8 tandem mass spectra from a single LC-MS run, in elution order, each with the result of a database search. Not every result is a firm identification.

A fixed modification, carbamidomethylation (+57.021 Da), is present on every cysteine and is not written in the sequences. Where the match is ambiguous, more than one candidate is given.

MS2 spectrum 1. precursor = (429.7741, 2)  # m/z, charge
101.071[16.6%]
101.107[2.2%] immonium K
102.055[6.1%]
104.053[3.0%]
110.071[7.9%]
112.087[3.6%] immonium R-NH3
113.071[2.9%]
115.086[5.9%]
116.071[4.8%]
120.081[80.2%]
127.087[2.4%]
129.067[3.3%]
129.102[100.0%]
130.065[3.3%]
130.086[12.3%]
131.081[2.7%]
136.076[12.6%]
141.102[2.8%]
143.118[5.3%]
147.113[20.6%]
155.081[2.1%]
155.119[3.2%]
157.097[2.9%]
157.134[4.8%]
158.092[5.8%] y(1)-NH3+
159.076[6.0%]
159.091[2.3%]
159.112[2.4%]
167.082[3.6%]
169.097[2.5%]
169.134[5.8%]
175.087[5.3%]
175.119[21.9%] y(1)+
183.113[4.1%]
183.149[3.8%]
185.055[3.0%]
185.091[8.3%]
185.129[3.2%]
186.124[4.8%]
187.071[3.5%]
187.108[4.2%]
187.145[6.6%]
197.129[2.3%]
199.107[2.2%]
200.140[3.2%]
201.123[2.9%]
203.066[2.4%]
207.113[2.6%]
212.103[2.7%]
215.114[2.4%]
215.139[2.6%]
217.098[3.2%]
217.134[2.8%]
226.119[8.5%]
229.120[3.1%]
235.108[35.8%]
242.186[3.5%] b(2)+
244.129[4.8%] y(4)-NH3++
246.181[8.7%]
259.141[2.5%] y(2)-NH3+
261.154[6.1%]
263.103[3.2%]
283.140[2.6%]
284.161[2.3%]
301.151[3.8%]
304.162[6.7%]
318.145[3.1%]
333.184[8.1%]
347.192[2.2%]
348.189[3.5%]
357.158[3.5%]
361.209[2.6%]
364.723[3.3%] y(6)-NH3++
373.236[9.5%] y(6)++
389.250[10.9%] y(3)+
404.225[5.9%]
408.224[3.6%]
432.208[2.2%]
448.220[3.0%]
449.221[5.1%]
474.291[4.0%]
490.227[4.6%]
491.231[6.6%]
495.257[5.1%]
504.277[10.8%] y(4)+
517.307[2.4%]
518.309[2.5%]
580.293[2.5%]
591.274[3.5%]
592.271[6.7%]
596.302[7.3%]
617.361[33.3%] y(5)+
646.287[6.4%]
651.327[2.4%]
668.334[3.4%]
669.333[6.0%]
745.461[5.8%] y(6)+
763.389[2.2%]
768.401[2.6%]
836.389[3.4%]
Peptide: IKLDITR
Confidence: about even
Observed mass: 857.534 Da

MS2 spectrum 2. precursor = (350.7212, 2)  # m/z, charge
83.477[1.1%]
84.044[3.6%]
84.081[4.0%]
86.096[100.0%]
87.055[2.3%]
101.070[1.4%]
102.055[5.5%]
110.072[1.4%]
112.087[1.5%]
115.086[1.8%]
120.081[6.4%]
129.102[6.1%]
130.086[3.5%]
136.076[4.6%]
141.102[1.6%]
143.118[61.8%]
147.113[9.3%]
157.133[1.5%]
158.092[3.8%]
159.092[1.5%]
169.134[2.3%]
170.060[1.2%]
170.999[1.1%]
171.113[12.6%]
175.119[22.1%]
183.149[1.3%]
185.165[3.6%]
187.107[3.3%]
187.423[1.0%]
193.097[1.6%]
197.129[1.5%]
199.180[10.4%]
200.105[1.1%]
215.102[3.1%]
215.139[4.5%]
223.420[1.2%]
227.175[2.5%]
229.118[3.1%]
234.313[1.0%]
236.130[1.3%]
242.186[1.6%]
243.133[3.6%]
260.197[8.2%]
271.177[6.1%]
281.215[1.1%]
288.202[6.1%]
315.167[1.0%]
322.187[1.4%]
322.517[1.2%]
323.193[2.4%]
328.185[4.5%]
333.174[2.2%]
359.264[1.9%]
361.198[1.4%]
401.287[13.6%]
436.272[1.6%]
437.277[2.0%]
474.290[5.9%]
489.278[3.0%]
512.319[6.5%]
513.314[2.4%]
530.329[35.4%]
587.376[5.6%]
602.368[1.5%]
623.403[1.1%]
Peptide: no reliable match
Observed mass: 699.428 Da

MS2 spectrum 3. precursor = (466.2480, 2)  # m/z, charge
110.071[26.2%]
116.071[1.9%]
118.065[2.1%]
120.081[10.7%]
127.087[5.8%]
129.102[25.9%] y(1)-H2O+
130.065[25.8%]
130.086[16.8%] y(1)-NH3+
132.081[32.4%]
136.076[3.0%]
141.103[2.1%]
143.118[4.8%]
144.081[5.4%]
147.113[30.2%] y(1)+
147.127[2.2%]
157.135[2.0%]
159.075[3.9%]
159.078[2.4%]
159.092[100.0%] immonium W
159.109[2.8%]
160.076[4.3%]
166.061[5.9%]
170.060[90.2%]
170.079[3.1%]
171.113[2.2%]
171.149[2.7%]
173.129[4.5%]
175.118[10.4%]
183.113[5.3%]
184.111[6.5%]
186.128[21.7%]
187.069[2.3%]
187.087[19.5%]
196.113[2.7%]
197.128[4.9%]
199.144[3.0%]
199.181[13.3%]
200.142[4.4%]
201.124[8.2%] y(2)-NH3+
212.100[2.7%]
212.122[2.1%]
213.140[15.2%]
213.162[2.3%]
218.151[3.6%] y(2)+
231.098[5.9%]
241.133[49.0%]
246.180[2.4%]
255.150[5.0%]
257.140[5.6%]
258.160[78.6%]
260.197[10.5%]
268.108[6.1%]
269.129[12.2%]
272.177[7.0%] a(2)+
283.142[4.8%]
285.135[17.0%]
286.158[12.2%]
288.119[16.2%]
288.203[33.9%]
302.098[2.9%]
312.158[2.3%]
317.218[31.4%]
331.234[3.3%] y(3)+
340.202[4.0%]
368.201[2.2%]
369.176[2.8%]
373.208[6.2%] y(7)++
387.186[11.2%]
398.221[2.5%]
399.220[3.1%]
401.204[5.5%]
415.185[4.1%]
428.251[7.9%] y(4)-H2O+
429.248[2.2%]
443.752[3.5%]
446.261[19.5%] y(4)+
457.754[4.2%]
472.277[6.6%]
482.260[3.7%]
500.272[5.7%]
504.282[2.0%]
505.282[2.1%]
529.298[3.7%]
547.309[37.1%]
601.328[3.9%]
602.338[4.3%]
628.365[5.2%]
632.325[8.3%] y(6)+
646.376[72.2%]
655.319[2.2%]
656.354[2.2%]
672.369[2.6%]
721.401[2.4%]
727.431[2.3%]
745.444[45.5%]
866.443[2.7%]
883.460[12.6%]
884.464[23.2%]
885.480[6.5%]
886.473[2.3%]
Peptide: WLADDLAK
Confidence: highly likely
Observed mass: 930.481 Da | Residues the ladder does not order: A3-D4
Another precursor seems to contribute: WVVTEGLK [z=2] - y(2)+ 260.20, b(2)+ 286.16, y(3)+ 317.22, y(5)+ 547.31, y(6)+ 646.38, y(7)+ 745.44

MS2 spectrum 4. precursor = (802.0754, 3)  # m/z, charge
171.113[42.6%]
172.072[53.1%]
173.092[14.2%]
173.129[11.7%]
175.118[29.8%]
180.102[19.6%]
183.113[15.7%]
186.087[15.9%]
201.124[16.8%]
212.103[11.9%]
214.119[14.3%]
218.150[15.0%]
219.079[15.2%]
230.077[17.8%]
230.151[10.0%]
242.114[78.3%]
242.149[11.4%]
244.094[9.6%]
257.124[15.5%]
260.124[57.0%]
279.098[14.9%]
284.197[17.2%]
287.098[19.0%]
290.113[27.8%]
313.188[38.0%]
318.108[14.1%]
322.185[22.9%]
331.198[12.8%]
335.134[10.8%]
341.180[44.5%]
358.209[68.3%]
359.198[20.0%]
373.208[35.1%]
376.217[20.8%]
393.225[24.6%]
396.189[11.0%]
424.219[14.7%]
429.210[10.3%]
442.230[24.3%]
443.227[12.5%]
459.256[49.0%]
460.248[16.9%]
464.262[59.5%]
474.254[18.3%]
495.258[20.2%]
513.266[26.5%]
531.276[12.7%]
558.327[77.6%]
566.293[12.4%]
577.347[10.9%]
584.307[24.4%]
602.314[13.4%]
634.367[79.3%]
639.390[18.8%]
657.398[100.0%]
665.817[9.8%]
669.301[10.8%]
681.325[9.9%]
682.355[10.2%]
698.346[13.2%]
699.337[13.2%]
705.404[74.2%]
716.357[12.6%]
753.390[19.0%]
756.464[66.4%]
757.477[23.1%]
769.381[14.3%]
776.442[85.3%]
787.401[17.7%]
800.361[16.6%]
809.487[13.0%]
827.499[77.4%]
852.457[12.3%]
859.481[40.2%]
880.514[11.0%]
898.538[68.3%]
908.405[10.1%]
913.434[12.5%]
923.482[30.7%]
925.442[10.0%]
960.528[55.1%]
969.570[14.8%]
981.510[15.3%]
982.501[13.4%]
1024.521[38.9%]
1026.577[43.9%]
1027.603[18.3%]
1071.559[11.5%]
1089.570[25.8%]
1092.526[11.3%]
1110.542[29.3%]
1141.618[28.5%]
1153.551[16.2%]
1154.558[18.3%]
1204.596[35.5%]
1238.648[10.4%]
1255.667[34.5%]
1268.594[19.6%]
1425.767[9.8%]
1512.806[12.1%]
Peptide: no reliable match
Observed mass: 2403.204 Da
Some peaks fit a peptide that may have been co-isolated: GNYDETM(+15.99)AAGIAAFR [z=2] - b(2)+ 172.07, y(1)+ 175.12, y(2)+ 322.19, b(3)+ 335.13, y(3)+ 393.23, y(4)+ 464.26, y(5)+ 577.35, y(6)+ 634.37, y(7)+ 705.40, y(8)+ 776.44, y(9)+ 923.48, y(10)+ 1024.52, y(12)+ 1268.59

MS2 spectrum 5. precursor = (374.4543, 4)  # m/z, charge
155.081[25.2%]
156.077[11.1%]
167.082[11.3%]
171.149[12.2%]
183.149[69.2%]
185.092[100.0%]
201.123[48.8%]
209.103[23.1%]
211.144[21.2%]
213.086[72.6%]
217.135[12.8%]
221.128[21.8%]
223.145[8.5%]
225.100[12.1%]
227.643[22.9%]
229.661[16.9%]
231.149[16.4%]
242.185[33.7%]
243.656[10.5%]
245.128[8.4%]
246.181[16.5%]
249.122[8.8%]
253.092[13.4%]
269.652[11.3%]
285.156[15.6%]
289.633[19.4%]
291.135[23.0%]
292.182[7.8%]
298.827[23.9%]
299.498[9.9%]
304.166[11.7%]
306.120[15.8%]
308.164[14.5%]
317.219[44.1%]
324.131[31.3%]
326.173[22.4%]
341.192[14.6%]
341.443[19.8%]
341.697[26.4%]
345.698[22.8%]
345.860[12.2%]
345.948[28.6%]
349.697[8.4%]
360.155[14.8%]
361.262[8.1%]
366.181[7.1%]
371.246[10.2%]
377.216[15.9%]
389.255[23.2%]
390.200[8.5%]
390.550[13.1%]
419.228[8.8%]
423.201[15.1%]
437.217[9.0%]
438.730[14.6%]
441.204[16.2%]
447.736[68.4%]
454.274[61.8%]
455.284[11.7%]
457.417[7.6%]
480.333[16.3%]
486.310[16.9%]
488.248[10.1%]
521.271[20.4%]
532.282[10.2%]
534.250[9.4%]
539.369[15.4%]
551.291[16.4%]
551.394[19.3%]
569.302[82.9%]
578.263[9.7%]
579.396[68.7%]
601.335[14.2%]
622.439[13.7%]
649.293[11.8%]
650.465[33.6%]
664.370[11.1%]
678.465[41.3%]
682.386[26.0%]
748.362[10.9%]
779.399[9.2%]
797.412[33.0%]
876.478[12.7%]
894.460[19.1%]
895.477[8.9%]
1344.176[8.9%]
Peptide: none found
Observed mass: 1493.788 Da

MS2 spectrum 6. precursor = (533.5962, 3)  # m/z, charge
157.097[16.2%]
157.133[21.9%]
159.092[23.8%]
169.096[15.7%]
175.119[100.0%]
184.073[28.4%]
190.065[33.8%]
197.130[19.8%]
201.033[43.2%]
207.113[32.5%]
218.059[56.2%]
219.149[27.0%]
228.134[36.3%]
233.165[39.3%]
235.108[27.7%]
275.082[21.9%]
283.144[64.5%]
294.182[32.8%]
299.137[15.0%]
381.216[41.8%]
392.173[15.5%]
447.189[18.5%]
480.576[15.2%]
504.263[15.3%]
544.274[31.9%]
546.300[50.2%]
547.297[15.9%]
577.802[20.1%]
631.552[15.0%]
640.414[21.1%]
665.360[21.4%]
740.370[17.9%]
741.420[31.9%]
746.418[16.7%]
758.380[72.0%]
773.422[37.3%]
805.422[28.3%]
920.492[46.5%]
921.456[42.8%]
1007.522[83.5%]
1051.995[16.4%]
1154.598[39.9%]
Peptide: not identified
Observed mass: 1597.767 Da

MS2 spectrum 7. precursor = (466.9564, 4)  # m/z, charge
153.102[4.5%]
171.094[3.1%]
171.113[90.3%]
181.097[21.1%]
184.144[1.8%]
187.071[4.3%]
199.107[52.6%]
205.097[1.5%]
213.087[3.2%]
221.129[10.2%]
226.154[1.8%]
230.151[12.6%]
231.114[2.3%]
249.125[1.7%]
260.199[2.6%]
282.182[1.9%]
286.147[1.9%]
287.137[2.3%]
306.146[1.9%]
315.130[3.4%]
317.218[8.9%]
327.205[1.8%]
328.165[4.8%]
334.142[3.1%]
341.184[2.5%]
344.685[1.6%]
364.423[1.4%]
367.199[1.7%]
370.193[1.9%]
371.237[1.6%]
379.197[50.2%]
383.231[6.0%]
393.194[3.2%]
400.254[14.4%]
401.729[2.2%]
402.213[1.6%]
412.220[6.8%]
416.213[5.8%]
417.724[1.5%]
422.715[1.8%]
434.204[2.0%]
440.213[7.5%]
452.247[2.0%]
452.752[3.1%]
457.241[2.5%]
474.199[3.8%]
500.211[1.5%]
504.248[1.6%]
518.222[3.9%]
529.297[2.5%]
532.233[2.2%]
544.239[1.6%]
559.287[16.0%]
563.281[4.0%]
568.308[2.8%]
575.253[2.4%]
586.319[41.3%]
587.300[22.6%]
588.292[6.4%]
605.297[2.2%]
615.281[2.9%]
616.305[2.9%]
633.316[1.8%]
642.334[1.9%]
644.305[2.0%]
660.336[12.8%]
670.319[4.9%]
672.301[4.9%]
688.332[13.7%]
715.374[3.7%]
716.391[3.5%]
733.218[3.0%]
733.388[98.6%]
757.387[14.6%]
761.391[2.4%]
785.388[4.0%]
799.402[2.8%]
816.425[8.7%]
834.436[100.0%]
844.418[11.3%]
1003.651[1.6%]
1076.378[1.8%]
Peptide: not identified
Observed mass: 1863.796 Da

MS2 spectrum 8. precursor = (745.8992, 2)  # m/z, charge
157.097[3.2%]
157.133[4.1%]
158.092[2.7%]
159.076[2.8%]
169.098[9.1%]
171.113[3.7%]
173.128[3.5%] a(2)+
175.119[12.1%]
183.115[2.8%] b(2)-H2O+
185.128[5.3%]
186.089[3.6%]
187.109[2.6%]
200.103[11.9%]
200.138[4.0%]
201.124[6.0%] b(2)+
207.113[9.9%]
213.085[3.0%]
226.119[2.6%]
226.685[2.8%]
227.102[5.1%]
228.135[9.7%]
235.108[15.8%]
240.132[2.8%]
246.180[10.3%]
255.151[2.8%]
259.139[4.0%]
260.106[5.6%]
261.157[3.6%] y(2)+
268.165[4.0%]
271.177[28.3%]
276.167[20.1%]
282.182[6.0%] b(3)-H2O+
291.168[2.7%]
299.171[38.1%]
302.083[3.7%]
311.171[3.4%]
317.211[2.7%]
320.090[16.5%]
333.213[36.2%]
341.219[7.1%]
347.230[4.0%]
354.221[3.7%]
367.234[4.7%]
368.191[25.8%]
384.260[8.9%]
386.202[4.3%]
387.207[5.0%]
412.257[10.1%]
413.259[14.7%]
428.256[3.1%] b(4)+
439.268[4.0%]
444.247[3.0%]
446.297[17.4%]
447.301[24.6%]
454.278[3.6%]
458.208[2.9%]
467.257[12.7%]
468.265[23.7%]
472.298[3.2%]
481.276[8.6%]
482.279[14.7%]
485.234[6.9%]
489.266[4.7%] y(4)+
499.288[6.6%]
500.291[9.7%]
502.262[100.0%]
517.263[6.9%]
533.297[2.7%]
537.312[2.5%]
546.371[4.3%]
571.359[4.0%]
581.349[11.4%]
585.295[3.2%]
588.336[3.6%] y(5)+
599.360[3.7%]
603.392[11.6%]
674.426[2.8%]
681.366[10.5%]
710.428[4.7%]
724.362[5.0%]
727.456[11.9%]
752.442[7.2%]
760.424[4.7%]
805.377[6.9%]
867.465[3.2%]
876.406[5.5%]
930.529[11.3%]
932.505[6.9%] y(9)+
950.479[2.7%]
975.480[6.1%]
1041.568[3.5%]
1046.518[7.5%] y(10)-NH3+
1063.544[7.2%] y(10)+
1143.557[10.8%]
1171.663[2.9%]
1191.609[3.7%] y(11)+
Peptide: LSVQMGTSVVVENK
Confidence: more likely than not
Observed mass: 1489.784 Da

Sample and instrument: Biological source: Cupriavidus metallidurans CH34. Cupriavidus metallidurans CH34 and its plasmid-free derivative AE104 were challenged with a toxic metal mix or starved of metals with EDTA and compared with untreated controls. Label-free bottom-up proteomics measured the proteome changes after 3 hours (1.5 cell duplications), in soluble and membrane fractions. Conditions of this sample: medium: Tris-buffered mineral salt medium with sodium gluconate. Cleavage enzyme: trypsin. Instrument used: Orbitrap Exploris 480. Fragmentation used: HCD.